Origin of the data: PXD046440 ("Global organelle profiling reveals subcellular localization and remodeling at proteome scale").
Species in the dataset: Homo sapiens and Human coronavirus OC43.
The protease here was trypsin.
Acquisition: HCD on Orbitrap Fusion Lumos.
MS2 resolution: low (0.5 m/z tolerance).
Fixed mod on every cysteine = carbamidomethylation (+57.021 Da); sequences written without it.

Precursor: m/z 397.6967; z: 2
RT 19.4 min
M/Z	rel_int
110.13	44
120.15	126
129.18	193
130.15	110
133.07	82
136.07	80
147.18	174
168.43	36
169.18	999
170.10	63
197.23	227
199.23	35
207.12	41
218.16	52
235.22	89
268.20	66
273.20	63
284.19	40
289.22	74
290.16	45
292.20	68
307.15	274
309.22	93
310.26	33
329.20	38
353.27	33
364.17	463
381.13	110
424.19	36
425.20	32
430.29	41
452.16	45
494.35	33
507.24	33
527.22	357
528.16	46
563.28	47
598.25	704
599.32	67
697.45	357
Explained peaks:
147.18  y1
307.15  y2
364.17  y3
527.22  y4
598.25  y5
697.45  y6
197.23  b2
268.20  b3
129.18  y1-H2O
289.22  y2-H2O
169.18  a2
136.07  immonium Y
528.16  y4 isotope
599.32  y5 isotope
Peptide call: PVAYGCK
Assignment confidence: very high, 99%
Mods: only the fixed ones; Calculated monoisotopic mass: 793.3793 Da; Intensity explained: 74%; Observed mass: 793.379 Da; Specificity: one end was not made by the enzyme